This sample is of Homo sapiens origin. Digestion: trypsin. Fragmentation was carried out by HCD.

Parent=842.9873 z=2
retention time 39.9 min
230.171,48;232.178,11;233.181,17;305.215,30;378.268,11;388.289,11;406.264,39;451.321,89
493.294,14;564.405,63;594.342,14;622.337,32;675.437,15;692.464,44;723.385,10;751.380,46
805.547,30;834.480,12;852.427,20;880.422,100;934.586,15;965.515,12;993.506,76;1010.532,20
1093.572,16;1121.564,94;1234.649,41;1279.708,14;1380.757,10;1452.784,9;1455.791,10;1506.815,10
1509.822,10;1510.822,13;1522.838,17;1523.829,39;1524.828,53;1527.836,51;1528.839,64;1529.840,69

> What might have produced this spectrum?
[TMTpro]-TSEEELQLK[TMTpro] [0.99]

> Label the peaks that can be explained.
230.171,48 none;232.178,11 none;233.181,17 none;305.215,30 cleaved tag;378.268,11 a1;388.289,11 none;406.264,39 b1;451.321,89 y1
493.294,14 b2;564.405,63 y2;594.342,14 a3;622.337,32 b3;675.437,15 y3-NH3;692.464,44 y3;723.385,10 a4;751.380,46 b4
805.547,30 y4;834.480,12 none;852.427,20 a5;880.422,100 b5;934.586,15 y5;965.515,12 a6;993.506,76 b6;1010.532,20 none
1093.572,16 a7;1121.564,94 b7;1234.649,41 b8;1279.708,14 y8;1380.757,10 none;1452.784,9 none;1455.791,10 none;1506.815,10 none
1509.822,10 none;1510.822,13 none;1522.838,17 none;1523.829,39 none;1524.828,53 none;1527.836,51 none;1528.839,64 none;1529.840,69 none

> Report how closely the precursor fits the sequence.
The calculated m/z comes out at 842.9843, for an error of +3.6 ppm.